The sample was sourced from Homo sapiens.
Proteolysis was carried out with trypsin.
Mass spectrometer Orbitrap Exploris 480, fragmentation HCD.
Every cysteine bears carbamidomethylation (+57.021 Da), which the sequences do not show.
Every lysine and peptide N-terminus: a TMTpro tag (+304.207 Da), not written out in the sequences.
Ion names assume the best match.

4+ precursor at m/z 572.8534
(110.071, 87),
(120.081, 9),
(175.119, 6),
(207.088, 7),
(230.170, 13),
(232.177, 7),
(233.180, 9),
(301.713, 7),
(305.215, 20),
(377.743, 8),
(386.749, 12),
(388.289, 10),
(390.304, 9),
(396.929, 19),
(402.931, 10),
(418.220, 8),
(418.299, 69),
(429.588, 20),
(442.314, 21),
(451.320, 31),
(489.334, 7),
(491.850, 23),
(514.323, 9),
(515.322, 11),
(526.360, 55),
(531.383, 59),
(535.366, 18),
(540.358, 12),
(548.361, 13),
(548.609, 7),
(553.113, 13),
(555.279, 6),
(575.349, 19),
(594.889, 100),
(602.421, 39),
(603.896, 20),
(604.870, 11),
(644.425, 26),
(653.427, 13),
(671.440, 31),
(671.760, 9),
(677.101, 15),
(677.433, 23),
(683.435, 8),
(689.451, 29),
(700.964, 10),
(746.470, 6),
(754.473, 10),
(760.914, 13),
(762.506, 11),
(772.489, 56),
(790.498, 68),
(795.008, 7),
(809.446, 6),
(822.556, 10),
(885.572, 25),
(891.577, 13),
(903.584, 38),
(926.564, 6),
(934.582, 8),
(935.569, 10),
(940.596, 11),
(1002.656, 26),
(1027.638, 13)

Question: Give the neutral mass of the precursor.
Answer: 2287.384 Da [(m/z − 1.00728) × 4].

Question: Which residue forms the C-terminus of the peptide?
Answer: K, that is, lysine.

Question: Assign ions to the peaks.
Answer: imm(H) at 110.071; whole tag at 305.215; a1 at 390.304; b1 at 418.299; y5^3 at 429.588; y2^2 at 442.314; y1 at 451.320; y3^2 at 491.850; y4-H3PO4^2 at 526.360; b2 at 531.383; precursor-H3PO4^4 at 548.361; precursor-H3PO4^4+i at 548.609; y4^2 at 575.349; y5-H3PO4^2 at 594.889; b3 at 602.421; b9-H3PO4^2 at 604.870; y6-H3PO4^2 at 644.425; b4-H2O at 671.440; b4 at 689.451; y7-H3PO4^2 at 700.964; a5 at 762.506; b5-H2O at 772.489; b5 at 790.498; y9-H3PO4^2 at 795.008; b6-H2O at 885.572; b6 at 903.584; b7 at 1002.656

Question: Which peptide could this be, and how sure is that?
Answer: LLASTLVHS[Phospho]VKK
How sure: high, 99%

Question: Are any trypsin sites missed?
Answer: Missed sites: 1, after K11.

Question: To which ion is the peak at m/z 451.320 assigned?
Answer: mz=451.320; ion=y1; description=the last residue (K), charge 1+

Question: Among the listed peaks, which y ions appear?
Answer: y1, y2, y3, y4 and y5.

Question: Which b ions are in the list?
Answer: b1, b2, b3, b4, b5, b6 and b7.